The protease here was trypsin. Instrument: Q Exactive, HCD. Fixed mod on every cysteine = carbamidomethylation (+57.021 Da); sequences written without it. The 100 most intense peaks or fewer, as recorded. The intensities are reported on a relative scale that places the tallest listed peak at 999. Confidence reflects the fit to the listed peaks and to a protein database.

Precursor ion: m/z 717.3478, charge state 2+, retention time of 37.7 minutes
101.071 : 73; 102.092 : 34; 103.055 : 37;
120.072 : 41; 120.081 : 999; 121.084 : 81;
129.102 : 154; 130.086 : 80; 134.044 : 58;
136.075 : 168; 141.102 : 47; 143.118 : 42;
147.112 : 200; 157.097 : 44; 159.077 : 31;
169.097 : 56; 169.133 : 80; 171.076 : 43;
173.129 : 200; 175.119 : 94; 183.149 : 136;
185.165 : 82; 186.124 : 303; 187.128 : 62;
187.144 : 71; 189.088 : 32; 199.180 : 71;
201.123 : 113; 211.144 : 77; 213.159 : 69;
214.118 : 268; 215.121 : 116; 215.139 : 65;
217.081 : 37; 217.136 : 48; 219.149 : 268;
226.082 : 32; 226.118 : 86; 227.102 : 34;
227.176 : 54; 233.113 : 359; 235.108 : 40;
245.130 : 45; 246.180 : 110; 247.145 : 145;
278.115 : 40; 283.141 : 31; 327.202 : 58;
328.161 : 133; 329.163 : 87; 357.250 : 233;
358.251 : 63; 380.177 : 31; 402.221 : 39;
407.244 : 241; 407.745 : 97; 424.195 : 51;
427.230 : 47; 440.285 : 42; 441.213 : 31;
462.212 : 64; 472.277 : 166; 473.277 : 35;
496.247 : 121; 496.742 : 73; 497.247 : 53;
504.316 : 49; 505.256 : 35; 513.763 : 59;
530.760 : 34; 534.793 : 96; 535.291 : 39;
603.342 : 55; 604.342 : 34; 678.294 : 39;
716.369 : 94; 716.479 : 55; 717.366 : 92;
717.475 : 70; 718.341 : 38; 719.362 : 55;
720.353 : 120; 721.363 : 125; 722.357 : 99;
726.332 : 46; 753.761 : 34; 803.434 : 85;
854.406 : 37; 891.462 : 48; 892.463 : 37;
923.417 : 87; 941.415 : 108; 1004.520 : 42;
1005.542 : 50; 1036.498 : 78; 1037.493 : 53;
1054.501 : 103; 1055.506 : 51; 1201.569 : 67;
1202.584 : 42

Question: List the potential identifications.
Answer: SLSETHANTLFVD [0.99]

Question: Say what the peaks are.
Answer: 120.081 is imm(F); 121.084 is imm(F) iso1; 134.044 is y1+; 173.129 is a2+; 201.123 is b2+; 233.113 is y2+; 328.161 is b6++; 380.177 is y3+; 462.212 is b9-H2O++; 726.332 is b7+; 923.417 is b9-H2O+; 941.415 is b9+; 1036.498 is b10-H2O+; 1037.493 is b10-H2O+ iso1; 1054.501 is b10+; 1055.506 is b10+ iso1; 1201.569 is b11+

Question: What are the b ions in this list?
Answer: b2, b6, b7, b9, b10 and b11.

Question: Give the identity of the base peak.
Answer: Ion imm(F) is the peak at m/z 120.081: the immonium ion of phenylalanine.

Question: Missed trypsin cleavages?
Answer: Missed cleavages: none.